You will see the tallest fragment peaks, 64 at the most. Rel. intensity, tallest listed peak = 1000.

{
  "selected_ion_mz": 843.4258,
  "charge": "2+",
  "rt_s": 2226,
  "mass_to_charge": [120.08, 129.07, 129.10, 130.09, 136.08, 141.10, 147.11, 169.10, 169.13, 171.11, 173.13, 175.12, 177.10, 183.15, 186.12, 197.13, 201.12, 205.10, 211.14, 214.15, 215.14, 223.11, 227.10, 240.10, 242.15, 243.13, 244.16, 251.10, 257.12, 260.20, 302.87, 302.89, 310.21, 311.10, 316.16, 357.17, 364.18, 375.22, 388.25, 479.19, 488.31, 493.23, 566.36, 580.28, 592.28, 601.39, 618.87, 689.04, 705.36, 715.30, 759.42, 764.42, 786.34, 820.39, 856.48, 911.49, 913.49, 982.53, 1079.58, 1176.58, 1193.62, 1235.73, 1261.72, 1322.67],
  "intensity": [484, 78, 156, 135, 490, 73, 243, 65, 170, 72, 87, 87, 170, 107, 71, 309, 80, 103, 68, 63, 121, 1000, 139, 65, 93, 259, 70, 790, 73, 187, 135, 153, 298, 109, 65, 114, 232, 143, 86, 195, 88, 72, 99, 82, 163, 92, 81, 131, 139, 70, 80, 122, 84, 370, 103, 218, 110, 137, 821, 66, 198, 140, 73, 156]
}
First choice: SYLENPAFM(+31.99)LLDLK, probability 90%
Modifications: dioxidation on M9
Calculated monoisotopic mass: 1684.8382 Da
Precursor mass error: -0.7 ppm
Species: Mus musculus
Observed mass: 1684.837 Da
Order taken from the database: S1-Y2
Identified fragments: 147.11: y1; 260.20: y2; 375.22: y3; 488.31: y4; 601.39: y5; 764.42: y6; 911.49: y7; 982.53: y8; 1079.58: y9; 1193.62: y10; 1322.67: y11; 251.10: b2; 364.18: b3; 493.23: b4; 129.10: y1-H2O; 130.09: y1-NH3; 1176.58: y10-NH3; 223.11: a2; 141.10: PA-CO internal; 169.10: PA internal; 215.14: LE-CO internal; 243.13: LE internal; 311.10: FM(+31.99) internal; 316.16: PAF internal; 357.17: LEN internal; 479.19: PAFM(+31.99) internal; 592.28: PAFM(+31.99)L internal; 705.36: PAFM(+31.99)LL internal; 120.08: imm F; 136.08: imm Y

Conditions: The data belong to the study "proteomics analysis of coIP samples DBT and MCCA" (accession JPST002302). Taxonomy: Mus musculus. The protease used was trypsin. Recorded with HCD fragmentation (instrument: Q Exactive).